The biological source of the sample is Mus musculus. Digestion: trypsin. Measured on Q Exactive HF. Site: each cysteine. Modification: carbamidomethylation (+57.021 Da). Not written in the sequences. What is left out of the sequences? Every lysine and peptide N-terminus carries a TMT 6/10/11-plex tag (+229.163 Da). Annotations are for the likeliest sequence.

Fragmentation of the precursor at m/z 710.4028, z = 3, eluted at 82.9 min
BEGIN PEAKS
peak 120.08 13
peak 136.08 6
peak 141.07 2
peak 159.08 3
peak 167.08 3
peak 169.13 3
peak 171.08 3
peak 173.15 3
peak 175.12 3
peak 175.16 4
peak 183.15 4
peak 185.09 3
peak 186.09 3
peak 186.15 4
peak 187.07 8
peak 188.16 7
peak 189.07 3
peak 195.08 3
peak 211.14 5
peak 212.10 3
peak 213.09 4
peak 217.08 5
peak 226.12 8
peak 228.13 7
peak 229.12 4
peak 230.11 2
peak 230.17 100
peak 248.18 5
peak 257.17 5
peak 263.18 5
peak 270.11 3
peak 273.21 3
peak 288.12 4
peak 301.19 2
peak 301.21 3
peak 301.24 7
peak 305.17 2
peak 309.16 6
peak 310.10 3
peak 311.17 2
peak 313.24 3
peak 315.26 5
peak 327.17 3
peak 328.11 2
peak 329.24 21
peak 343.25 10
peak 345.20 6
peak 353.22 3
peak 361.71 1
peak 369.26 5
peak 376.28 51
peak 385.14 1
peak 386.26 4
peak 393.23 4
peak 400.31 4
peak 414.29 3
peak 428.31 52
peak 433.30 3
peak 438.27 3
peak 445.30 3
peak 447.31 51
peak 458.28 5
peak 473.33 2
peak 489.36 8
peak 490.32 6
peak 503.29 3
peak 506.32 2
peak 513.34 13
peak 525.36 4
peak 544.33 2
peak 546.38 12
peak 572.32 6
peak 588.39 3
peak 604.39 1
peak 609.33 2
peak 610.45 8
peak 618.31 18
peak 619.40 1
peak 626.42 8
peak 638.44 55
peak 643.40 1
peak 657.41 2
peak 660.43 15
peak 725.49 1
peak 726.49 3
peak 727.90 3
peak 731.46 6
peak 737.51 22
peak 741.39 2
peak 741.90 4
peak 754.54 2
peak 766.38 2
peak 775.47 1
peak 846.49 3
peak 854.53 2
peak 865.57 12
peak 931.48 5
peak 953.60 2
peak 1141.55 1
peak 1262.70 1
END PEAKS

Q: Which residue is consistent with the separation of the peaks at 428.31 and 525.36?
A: The observed gap, 97.05, agrees with the residue mass of proline (P), 97.05.

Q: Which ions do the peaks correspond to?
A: 376.28 y(1) +K, 447.31 y(2) +A, 546.38 y(3) +V, 660.43 y(4) +N, 731.46 y(5) +A, 846.49 y(6) +D, 329.24 b(1) +V, 428.31 b(2) +V, 525.36 b(3) +P, 638.44 b(4) +L, 737.51 b(5) +V, 865.57 b(6) +Q, 643.40 y(4)-17, 301.24 a(1), 400.31 a(2), 610.45 a(4), 159.08 int GE-28, 183.15 int PL-28, 186.09 int AN, 187.07 int GE, 189.07 int MG, 211.14 int PL, 217.08 int TD, 228.13 int VQ, 270.11 int GET-18, 288.12 int GET, 438.27 int PLVQ, 230.17 whole tag

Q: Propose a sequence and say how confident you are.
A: VVPLVQMGETDANVAK
Assignment confidence: 0.99
Close rivals: n/a

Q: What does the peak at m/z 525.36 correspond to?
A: m/z 525.36, ion b(3), the first 3 residues (VVP), charge 1+.

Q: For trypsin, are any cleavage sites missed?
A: No missed sites.